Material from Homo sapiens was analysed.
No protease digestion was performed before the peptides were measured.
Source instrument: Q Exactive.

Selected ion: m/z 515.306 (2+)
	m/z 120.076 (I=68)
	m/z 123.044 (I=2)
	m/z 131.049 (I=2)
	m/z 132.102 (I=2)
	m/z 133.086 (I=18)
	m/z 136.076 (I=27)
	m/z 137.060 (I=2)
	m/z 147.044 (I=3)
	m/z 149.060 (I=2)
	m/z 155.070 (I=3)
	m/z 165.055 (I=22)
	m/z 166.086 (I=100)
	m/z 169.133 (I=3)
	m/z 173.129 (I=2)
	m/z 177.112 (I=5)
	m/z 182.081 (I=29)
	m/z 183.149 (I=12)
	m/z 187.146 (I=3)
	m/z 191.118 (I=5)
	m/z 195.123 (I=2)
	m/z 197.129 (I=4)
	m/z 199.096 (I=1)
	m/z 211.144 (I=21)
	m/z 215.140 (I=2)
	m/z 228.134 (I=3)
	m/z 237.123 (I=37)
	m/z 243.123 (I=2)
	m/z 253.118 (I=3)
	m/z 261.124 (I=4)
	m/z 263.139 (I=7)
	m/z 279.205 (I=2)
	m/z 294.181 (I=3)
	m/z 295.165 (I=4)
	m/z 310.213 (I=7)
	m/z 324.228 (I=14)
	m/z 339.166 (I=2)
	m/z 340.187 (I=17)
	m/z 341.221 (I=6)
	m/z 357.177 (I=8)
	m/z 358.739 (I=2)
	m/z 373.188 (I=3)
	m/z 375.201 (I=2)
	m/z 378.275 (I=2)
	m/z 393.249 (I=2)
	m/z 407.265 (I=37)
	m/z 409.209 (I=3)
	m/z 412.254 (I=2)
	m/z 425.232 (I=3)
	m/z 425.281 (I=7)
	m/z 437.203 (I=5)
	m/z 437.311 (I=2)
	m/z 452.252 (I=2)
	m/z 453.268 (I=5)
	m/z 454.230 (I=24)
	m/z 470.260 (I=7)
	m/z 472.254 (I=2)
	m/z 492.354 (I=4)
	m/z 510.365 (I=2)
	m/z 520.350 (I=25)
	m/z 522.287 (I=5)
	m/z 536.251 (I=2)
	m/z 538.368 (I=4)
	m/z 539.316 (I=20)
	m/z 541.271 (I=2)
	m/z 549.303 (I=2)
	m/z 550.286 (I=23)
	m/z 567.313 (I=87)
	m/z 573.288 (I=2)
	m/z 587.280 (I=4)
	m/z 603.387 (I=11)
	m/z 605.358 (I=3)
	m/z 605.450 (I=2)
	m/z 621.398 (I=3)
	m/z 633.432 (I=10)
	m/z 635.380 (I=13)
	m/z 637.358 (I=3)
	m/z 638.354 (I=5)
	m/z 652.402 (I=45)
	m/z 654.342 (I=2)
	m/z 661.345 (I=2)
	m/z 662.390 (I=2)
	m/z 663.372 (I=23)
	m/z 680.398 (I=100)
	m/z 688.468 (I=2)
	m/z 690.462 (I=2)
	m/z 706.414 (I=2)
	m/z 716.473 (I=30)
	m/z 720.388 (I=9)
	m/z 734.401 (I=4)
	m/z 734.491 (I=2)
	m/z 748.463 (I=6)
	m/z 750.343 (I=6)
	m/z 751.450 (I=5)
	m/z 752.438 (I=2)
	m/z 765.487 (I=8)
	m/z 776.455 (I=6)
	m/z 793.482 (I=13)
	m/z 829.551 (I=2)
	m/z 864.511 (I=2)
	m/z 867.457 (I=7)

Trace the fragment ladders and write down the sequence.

The precursor has m/z 515.306 and charge 2+, which gives a neutral mass of 1028.597 Da.

From a start of one proton (1.007), the b ions read from the N-terminal end:
b2 211.144: +210.137 = a gap consistent with L/I + P
b3 324.228: +113.084 = L/I
b4 453.268: +129.040 = E
b5 567.313: +114.045 = N
b6 680.398: +113.085 = L/I
b7 793.482: +113.084 = L/I
b8 864.511: +71.029 = A
From the last b ion to the whole peptide (MH+, less water): 147.08 = F

Putting the steps together: <210.137>LENLLAF. This is not a full sequence. I and L are not distinguished.

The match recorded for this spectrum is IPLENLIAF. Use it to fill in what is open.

IP accounts for the 210.137 gap (calc. 210.137).
Its calculated mass is 1028.591 Da, and the precursor gives 1028.597.

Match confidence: 0.99
Annotated peaks: 166.086 [y1+]; 183.149 [a2+]; 211.144 [b2+]; 228.134 [internal NL]; 237.123 [y2+]; 324.228 [b3+]; 339.166 [internal LEN-H2O]; 340.187 [internal PLE]; 341.221 [internal NLI]; 357.177 [internal LEN]; 412.254 [internal NLIA]; 453.268 [b4+]; 454.230 [internal PLEN]; 470.260 [internal LENL]; 539.316 [a5+]; 549.303 [b5-H2O+]; 550.286 [b5-NH3+]; 567.313 [b5+]; 652.402 [a6+]; 662.390 [b6-H2O+]; 663.372 [b6-NH3+]; 680.398 [b6+]; 765.487 [a7+]; 776.455 [b7-NH3+]; 793.482 [b7+]; 864.511 [b8+]
Further peaks fit a co-eluting peptide: LPVPLLTIY, charge 2, m/z 514.83; its peaks: 182.081 [y1+]; 295.165 [y2+]; 310.213 [b3+]; 407.265 [b4+]; 520.350 [b5+]; 633.432 [b6+]